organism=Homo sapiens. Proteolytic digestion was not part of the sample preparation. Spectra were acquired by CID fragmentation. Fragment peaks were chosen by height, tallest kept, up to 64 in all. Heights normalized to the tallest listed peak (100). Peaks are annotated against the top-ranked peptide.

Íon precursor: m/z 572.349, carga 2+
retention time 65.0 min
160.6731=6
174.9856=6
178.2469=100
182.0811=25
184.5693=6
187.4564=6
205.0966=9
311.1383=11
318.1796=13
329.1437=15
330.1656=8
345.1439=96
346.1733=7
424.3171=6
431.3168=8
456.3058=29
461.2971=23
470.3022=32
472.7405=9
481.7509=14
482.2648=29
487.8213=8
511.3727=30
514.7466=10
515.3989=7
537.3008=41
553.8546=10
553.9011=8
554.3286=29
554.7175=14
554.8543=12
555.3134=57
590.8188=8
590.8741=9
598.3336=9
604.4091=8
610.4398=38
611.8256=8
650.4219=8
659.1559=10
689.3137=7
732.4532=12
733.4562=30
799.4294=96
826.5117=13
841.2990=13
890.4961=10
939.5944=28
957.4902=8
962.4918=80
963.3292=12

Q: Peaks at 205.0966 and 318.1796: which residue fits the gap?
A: The match is leucine or isoleucine (L/I): gap 113.0830, residue mass 113.0841.

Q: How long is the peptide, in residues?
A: Its length is 9 residues.

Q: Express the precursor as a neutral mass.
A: Computed: 1142.683 Da. Method: (m/z − 1.00728) × 2.

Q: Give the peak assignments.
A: y1 (205.0966), y2 (318.1796), b8-H2O^2+ (461.2971), b8^2+ (470.3022), b4 (511.3727), b5 (610.4398), b7 (826.5117), b8 (939.5944)

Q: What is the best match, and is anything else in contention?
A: RLKLVSELW
How sure: 0.99
Runners-up: none close

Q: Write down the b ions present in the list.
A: b4, b5, b7 and b8.

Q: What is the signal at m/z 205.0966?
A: The ion observed at m/z 205.0966 is y1. It represents the last residue (W), charge 1+.